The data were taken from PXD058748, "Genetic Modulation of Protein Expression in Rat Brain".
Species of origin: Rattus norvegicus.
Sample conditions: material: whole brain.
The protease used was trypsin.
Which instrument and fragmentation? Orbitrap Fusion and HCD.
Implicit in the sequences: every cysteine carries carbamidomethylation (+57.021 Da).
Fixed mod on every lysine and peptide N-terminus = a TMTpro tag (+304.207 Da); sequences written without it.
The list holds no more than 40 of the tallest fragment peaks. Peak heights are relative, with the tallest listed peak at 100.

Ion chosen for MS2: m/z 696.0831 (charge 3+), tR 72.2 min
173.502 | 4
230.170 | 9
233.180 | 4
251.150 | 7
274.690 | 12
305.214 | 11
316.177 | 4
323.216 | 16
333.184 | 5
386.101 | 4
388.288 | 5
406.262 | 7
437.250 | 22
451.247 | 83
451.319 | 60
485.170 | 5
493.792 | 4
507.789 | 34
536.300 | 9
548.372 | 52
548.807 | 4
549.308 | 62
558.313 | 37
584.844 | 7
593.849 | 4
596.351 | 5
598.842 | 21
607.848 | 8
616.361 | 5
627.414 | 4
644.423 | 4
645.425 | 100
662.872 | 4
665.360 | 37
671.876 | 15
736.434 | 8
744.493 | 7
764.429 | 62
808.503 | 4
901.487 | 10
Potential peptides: {"TMQVHLTVQVPPK": "secure"}
Modified residues: only the fixed ones
Molecular formula: C82[13C]14H162N20[15N]4O24S
Error: +0.4 ppm
Backbone bonds with an ion: 11 of 12
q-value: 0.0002
Protein match: Neuronal growth regulator 1 (Negr1, Q9Z0J8)
Position in protein: 122-134
Protein's organism: Rattus norvegicus
Stretches of unproven order: M2-Q3
Peaks accounted for: {"y1": 451.319, "y2": 548.372, "y2^2": 274.690, "y3": 645.425, "y3^2": 323.216, "y4": 744.493, "b1": 406.262, "b3": 665.360, "b4": 764.429, "b5": 901.487, "b5^2": 451.247, "b6^2": 507.789, "b7^2": 558.313, "b8^2": 607.848, "b9^2": 671.876, "y3-H2O": 627.414, "b7-H2O^2": 549.308, "b8-H2O^2": 598.842, "b9-H2O^2": 662.872, "a4": 736.434, "int(HL)": 251.150, "tag ion": 305.214}